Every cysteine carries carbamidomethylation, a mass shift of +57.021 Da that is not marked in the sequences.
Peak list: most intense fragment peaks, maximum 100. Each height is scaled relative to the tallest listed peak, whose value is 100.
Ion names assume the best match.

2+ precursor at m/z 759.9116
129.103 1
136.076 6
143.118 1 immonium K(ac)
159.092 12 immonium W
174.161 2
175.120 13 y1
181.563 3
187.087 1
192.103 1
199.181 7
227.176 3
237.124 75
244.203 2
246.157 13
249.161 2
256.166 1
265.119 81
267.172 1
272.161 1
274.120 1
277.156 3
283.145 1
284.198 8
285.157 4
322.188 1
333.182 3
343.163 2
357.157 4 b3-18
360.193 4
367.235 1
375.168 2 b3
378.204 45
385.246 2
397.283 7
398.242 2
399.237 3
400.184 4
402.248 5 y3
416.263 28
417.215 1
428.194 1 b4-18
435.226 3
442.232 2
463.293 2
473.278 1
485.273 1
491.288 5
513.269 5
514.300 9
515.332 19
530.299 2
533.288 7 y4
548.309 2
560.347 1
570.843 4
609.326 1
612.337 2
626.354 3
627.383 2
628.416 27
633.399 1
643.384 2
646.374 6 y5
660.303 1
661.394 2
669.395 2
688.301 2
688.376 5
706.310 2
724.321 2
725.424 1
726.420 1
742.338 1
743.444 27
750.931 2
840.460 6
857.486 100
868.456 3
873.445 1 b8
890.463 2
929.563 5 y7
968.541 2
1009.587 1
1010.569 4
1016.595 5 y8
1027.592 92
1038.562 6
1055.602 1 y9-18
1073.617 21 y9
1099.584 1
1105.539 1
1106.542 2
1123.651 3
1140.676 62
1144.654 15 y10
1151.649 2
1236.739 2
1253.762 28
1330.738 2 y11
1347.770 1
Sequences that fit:
  TSWAGSK(ac)LIMGK(ac)R, 0.40
  something else, 0.60
Measured neutral mass: 1517.809 Da

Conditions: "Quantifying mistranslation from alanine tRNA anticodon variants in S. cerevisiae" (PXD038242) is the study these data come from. The sample was taken from Saccharomyces cerevisiae. The sample: material: cells; medium: medium lacking leucine and uracil. The digesting enzyme was trypsin. Acquired on Orbitrap Eclipse with HCD.